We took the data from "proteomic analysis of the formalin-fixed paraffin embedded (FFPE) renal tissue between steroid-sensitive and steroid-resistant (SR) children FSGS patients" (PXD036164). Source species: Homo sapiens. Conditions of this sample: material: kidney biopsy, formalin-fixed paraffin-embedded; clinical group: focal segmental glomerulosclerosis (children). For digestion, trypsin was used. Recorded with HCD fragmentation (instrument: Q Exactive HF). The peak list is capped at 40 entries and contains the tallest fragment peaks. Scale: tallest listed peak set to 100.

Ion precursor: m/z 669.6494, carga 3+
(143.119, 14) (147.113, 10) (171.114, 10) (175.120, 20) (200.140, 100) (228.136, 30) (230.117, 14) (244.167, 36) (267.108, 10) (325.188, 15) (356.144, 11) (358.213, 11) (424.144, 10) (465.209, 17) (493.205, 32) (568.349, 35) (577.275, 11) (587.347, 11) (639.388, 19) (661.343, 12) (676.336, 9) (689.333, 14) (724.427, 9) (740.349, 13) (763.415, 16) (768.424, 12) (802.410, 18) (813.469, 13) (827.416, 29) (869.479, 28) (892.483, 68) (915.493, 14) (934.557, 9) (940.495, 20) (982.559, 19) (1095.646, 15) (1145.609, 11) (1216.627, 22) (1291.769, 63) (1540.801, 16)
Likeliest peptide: (fo)-YKTPDFESTGLYSAM(ox)PR
Match confidence: 20%
Not ruled out: YK(fo)TPDFESTGLYSAM(ox)PR (prob. 5%)
Neutral mass: 2005.926 Da
Assignments (best match):
(143.119, 14) [unknown] (147.113, 10) [unknown] (171.114, 10) [unknown] (175.120, 20) [y1] (200.140, 100) [unknown] (228.136, 30) [unknown] (230.117, 14) [unknown] (244.167, 36) [unknown] (267.108, 10) [unknown] (325.188, 15) [unknown] (356.144, 11) [unknown] (358.213, 11) [unknown] (424.144, 10) [unknown] (465.209, 17) [unknown] (493.205, 32) [unknown] (568.349, 35) [unknown] (577.275, 11) [y5] (587.347, 11) [unknown] (639.388, 19) [unknown] (661.343, 12) [unknown] (676.336, 9) [unknown] (689.333, 14) [unknown] (724.427, 9) [unknown] (740.349, 13) [y6] (763.415, 16) [unknown] (768.424, 12) [unknown] (802.410, 18) [unknown] (813.469, 13) [unknown] (827.416, 29) [unknown] (869.479, 28) [unknown] (892.483, 68) [unknown] (915.493, 14) [unknown] (934.557, 9) [unknown] (940.495, 20) [unknown] (982.559, 19) [unknown] (1095.646, 15) [unknown] (1145.609, 11) [unknown] (1216.627, 22) [unknown] (1291.769, 63) [unknown] (1540.801, 16) [unknown]